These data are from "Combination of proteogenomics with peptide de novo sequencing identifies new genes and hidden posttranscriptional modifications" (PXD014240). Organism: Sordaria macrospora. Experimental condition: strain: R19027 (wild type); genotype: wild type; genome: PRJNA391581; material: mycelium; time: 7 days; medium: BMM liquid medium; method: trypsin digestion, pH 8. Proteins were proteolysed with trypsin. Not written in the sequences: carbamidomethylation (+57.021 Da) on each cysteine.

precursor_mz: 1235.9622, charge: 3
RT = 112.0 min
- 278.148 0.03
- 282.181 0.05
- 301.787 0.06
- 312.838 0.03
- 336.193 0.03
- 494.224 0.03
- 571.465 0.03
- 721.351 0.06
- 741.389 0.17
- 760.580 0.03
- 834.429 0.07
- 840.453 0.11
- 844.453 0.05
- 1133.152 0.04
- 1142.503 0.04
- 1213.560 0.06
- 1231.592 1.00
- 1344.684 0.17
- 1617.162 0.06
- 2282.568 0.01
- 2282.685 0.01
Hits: {"AAQGVTNVVTEGIDYPALLSTNFLPGGADLGGISEMK": 0.60}
Explained peaks:
278.15: y2 +MK
494.22: y4 +SE
721.35: y7 +GGI
834.43: y8 +L
1231.59: y13
1344.68: y14 +L
741.39: b8
840.45: b9 +V
1213.56: y13-H2O
282.18: PAL internal